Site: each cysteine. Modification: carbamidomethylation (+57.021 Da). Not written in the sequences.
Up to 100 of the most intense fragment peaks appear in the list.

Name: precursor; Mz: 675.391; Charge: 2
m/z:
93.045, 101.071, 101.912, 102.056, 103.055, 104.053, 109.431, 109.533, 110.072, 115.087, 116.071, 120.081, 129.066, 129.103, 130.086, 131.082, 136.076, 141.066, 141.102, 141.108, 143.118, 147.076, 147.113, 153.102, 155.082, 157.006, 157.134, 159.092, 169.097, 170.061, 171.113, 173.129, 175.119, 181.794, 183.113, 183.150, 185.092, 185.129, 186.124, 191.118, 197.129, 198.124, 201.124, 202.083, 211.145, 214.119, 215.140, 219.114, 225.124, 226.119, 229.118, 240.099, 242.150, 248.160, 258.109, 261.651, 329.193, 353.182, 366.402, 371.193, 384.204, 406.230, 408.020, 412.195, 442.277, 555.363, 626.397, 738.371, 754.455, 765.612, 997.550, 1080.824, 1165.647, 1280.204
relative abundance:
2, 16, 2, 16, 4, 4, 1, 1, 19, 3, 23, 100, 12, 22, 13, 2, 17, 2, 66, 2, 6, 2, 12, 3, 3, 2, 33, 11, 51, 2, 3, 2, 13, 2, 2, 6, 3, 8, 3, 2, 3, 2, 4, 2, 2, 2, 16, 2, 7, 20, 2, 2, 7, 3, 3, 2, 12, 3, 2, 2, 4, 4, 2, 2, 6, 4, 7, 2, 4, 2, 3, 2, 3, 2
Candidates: {"AIPAGWQAILGPR": 0.99}
PTMs: none
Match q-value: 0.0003
Order taken from the database: A1-I2, P3-A4, G5-W6, G11-P12
Peak annotations:
y1: 175.12
y3: 329.19
y4: 442.28
y5: 555.36
y6: 626.40
y7: 754.46
y9: 997.55
y11: 1165.65
b2: 185.13
a2: 157.13
Imm-Q: 101.07
Imm-W: 159.09

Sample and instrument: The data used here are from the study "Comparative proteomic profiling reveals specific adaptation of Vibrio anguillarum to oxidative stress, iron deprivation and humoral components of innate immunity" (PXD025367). The specimen is from Vibrio anguillarum. The digesting enzyme was trypsin. Peptides were fragmented with HCD and the spectra were recorded on Q Exactive.